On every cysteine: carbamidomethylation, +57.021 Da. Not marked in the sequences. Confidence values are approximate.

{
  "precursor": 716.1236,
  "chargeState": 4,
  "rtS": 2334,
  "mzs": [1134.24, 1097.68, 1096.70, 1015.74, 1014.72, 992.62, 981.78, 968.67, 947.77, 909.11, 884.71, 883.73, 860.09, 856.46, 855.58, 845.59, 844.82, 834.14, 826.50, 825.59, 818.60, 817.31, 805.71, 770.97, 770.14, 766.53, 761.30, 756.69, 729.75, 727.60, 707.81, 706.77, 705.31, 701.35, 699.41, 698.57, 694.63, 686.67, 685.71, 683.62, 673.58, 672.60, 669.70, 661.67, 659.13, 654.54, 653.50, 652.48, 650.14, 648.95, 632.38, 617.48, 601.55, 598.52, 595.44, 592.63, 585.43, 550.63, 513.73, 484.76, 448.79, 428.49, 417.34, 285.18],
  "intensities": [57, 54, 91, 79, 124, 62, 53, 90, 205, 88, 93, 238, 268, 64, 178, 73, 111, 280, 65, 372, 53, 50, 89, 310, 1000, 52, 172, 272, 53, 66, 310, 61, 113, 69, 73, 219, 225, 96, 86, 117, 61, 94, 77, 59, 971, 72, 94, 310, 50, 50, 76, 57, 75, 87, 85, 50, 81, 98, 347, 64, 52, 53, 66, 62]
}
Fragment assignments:
| m/z | ion |
|---|---|
| 285.18 | b2 |
| 484.76 | b7^2 |
| 513.73 | y14^3 |
| 595.44 | b4 |
| 598.52 | b9^2 |
| 756.69 | y20^3 |
| 770.14 | y14^2 |
| 805.71 | y21^3 |
| 834.14 | y15^2 |
| 844.82 | b22^3 |
| 855.58 | b6 |
| 860.09 | y22^3 |
| 883.73 | y16^2 |
| 909.11 | y23^3 |
| 947.77 | y17^2 |
| 968.67 | b7 |
| 1096.70 | b8 |
| 1097.68 | b8 13C |
| 1134.24 | y20^2 |
Rank 1: HFYFPYIQVQPPHGQVAVIHGDRR - 0.99
Molecular formula: C134H193N39O32
Theoretical neutral mass: 2860.4674 Da
Bond coverage: 10 of 23
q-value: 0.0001
Protein match: MP18 RNA editing complex protein (Tb10.70.2090, Q38B90)
Protein positions: 112-135
Species: Trypanosoma brucei

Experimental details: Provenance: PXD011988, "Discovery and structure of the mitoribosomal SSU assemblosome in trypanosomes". The sample was obtained from Trypanosoma brucei brucei TREU927. Reduction (TCEP), alkylation (iodoacetamide), Lys-C and trypsin digestion, Sep-Pak tC18 cleanup; LC-MS/MS on LTQ Orbitrap Elite, 120,000 resolution MS1, ion trap fragmentation. Recorded for this sample: strain: TREU927; material: affinity-purified mitoribosomal small subunit assembly intermediate. The peptides result from digestion with trypsin. Note that the instrument was LTQ Orbitrap Elite. Fragments were measured at unit resolution, so match them within 0.5 m/z.